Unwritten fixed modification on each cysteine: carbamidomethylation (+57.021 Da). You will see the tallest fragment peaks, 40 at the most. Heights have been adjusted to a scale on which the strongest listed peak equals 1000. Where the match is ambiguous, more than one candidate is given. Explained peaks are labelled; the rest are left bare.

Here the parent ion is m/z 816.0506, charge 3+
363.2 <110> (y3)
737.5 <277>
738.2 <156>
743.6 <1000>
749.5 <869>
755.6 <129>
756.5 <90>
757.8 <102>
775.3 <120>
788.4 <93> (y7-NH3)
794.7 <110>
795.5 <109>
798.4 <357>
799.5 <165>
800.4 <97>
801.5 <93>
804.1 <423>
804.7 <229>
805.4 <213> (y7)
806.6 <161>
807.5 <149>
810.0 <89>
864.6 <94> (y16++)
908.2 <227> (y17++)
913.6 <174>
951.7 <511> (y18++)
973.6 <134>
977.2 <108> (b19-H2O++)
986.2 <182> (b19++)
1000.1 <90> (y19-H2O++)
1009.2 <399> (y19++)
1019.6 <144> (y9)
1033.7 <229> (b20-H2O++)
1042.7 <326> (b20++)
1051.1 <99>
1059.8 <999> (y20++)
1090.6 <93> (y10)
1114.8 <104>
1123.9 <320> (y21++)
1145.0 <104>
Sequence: SLQTDSSNTDTALATLEEALSEK plus a sodium ion in place of a proton (+21.982 Da), site not determined
Est. probability: 90%
Source protein: ERC protein 2 (Erc2, Q6PH08) | Residues: 571-593 | Precursor neutral mass: 2445.130 Da

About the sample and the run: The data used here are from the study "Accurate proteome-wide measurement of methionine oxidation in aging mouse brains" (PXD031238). Sample source (organism): Mus musculus. Conditions of this sample: strain: C57BL/6; material: brain cortex. For digestion, trypsin was used. Fragmentation was carried out by CID, with Orbitrap Fusion Lumos as the instrument. Low-resolution MS/MS; allow 0.5 m/z on fragment masses.